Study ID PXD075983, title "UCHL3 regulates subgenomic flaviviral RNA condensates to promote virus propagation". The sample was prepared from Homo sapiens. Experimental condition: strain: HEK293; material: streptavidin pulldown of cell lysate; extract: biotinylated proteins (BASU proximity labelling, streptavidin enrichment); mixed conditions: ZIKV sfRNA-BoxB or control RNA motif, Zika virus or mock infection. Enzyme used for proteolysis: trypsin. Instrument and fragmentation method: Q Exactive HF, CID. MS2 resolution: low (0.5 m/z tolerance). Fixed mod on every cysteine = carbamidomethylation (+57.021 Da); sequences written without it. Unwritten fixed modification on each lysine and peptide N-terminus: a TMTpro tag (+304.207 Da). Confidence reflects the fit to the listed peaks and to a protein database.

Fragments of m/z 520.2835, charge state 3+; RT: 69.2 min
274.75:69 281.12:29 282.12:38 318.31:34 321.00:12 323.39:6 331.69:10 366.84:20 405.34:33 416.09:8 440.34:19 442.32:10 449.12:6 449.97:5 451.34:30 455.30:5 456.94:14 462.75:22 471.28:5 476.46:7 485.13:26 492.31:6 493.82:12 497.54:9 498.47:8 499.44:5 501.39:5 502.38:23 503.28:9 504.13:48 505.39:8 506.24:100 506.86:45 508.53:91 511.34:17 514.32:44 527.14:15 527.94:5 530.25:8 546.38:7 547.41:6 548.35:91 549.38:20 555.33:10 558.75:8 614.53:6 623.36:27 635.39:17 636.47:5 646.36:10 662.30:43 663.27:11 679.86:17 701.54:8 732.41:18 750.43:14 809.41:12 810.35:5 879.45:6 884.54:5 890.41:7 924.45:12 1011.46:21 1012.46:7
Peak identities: 274.75 = y2 2+, 318.31 = y3 2+, 366.84 = y4-H2O 2+, 405.34 = b4 2+, 440.34 = y5-H2O 2+, 451.34 = y1, 462.75 = b5 2+, 506.24 = a2 or b6 2+, 514.32 = p-H2O 3+, 530.25 = y2-H2O, 548.35 = y2, 549.38 = y2 isotope, 635.39 = y3, 636.47 = y3 isotope, 662.30 = b3, 663.27 = b3 isotope, 732.41 = y4-H2O, 750.43 = y4, 809.41 = b4, 810.35 = b4 isotope, 879.45 = y5-H2O, 924.45 = b5, 1011.46 = b6, 1012.46 = b6 isotope
Matches:
1) DNQFDSPK (firm)
Elemental formula: C56[13C]14H109N13[15N]4O22
Calculated monoisotopic mass: 1557.8284 Da
Error: +0.2 ppm
Share of listed intensity explained: 52%
Backbone bonds with an ion: 5 of 7
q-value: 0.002
Source protein: Insulin receptor substrate 4 (IRS4, O14654)
Organism: Homo sapiens
Order not fixed by the main ion series: D1-Q3